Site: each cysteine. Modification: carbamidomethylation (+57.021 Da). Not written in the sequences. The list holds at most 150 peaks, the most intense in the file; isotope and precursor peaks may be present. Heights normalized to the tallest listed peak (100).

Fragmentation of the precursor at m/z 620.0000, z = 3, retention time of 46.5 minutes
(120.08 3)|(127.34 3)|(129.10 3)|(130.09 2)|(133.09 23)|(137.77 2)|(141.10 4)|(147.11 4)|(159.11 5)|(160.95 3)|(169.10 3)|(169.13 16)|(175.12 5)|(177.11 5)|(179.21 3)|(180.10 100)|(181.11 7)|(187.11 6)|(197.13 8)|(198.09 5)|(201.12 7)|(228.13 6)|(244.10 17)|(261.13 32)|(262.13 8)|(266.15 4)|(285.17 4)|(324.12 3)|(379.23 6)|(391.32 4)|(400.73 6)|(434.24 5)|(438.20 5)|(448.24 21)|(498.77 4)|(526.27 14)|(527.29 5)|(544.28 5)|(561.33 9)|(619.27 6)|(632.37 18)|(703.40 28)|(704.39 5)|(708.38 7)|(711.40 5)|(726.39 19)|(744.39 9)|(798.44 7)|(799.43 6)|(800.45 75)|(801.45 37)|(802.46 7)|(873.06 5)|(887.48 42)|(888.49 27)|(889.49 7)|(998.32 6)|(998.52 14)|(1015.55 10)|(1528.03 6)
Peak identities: 129.10 is y1-18 | 130.09 is y1-17 | 141.10 is int. PA-28 | 147.11 is y1 | 159.11 is int. VS-28 | 169.10 is int. PA | 187.11 is int. VS | 197.13 is b2-64 | 201.12 is int. SL | 228.13 is int. VQ | 261.13 is b2 | 262.13 is b2 M+1 | 400.73 is y8^2 | 448.24 is y4 | 526.27 is b5-18 | 544.28 is b5 | 561.33 is y5 | 632.37 is y6 | 703.40 is y7 | 726.39 is b7-18 | 744.39 is b7 | 799.43 is y16^2 | 800.45 is y8 | 801.45 is y8 M+1 | 802.46 is y8 M+2 | 887.48 is y9 | 888.49 is y9 M+1 | 889.49 is y9 M+2 | 998.52 is y10-17 | 1015.55 is y10
Shortlist:
* LM[Oxidation]PVSLSVQSPAALTAEK (probable)
PTMs: oxidation on M2; Theoretical neutral mass: 1856.9918 Da; Error: -7.3 ppm; Explained intensity: 61%; Cleavages seen: 11 of 17; Observed mass: 1856.978 Da; Order not shown by the fragments: L1-M2, P3-S5, L6-S7, T15-E17

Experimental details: Organism(s): Homo sapiens. The enzyme used for digestion was trypsin. The spectra were recorded with HCD fragmentation.